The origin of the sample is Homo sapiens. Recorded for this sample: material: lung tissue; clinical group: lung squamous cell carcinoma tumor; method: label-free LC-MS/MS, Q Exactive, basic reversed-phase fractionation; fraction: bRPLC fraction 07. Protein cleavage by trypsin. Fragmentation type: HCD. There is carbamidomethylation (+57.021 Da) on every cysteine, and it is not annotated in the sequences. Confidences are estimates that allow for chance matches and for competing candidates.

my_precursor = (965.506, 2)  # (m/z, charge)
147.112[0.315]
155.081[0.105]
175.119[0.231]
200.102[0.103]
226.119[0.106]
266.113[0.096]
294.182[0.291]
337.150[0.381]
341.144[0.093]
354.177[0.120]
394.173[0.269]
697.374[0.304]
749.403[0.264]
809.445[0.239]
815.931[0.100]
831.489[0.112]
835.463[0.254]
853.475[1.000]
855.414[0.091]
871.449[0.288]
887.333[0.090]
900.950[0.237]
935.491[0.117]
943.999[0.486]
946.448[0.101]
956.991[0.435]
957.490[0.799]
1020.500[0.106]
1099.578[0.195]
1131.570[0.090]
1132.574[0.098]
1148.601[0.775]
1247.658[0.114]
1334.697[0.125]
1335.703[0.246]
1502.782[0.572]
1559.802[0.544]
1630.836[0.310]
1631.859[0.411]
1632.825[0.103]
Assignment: [Carbamyl]-KQAGPASVPLRTEEEFK
Certainty: near certain
PTMs: carbamylation on the N-terminus; Calculated monoisotopic mass: 1928.9956 Da; Matched intensity: 47%; Bond coverage: 8 of 16; Taxon: Homo sapiens; Neutral mass: 1928.997 Da; Stretches of unproven order: K1-Q2, P5-A6, P9-E15
Fragment ions: 147.112 is y1 +K, 294.182 is y2 +F, 1148.601 is y9, 1247.658 is y10 +V, 1334.697 is y11 +S, 1502.782 is y13 +PA, 1559.802 is y14 +G, 1630.836 is y15 +A, 815.931 is y15 2+, 1131.570 is y9-NH3, 871.449 is y16-NH3 2+, 354.177 is b3-NH3, 956.991 is prec-NH3 2+, 226.119 is internal AGP, 957.490 is prec-NH3 2+ isotope, 1132.574 is y9-NH3 isotope